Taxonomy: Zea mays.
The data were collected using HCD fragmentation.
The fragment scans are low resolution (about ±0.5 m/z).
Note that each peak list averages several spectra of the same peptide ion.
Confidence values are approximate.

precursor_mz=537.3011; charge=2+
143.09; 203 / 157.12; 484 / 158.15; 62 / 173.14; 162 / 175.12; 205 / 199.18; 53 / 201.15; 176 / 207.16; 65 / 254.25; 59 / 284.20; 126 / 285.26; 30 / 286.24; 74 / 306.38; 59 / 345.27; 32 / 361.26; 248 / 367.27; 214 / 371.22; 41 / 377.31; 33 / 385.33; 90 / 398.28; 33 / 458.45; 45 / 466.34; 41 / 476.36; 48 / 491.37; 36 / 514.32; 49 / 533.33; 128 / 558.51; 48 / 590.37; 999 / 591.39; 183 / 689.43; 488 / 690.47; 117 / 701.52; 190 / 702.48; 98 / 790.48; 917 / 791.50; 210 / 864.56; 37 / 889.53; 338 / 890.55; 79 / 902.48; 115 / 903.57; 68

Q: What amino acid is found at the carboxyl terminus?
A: Arginine (R).

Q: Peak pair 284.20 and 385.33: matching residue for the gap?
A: With a residue mass of 101.05, threonine (T) matches the gap of 101.13.

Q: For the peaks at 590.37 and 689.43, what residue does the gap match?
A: The spacing comes out at 99.06. That corresponds to valine (V), residue mass 99.07.

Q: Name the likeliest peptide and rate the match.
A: ALVTVGGDSVR (99%)

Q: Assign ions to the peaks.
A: 175.12 y1 +R, 361.26 y3 +SV, 476.36 y4 +D, 533.33 y5 +G, 590.37 y6 +G, 689.43 y7 +V, 345.27 y7++, 790.48 y8 +T, 889.53 y9 +V, 284.20 b3 +ALV, 385.33 b4 +T, 367.27 b4-H2O, 466.34 b5-H2O, 157.12 a2 or y1-H2O, 591.39 y6 isotope, 690.47 y7 isotope, 791.50 y8 isotope, 890.55 y9 isotope

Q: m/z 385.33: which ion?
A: m/z 385.33 is identified as b4, representing the first 4 residues (ALVT), charge 1+.

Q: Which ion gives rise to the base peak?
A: Peak m/z 590.37 -> y6: the last 6 residues (GGDSVR), charge 1+.

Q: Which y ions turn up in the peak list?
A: y1, y3, y4, y5, y6, y7, y8 and y9.